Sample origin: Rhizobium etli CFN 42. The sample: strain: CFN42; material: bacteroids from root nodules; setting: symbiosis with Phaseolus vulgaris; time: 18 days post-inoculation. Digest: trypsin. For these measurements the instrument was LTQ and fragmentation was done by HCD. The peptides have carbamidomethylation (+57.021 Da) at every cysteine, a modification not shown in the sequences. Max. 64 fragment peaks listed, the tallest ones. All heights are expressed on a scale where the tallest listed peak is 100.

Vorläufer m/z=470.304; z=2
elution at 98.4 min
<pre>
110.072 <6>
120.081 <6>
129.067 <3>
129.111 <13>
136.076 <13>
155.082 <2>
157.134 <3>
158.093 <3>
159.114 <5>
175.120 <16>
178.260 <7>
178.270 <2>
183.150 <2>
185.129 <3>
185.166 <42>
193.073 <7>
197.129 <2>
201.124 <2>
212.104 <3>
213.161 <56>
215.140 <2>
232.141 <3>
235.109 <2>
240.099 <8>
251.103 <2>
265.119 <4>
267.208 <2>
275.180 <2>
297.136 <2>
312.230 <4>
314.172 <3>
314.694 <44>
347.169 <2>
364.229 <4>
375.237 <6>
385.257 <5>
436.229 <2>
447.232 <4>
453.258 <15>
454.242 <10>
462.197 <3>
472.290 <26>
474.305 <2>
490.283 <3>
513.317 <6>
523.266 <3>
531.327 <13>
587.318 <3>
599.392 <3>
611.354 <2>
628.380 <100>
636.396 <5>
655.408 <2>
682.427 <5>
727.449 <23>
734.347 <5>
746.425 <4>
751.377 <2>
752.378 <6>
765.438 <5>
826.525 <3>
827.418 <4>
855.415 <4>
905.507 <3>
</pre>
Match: LVVPGVTVR
ID confidence: confident, 99%
Mods: none
Formula: C43H78N12O11
Calculated mass: 938.5913 Da
Cleavages seen: 7 of 8
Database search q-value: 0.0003
Taxon: Rhizobium etli
Neutral mass: 938.593 Da
Order taken from the database: T7-V8
Matched peaks: 175.120 y1 +R, 375.237 y3 +TV, 474.305 y4 +V, 531.327 y5 +G, 628.380 y6 +P, 314.694 y6++, 727.449 y7 +V, 364.229 y7++, 826.525 y8 +V, 213.161 b2 +LV, 312.230 b3 +V, 158.093 y1-NH3, 513.317 y5-H2O, 611.354 y6-NH3, 185.166 a2, 155.082 internal-PG, 197.129 internal-VP, 201.124 internal-VT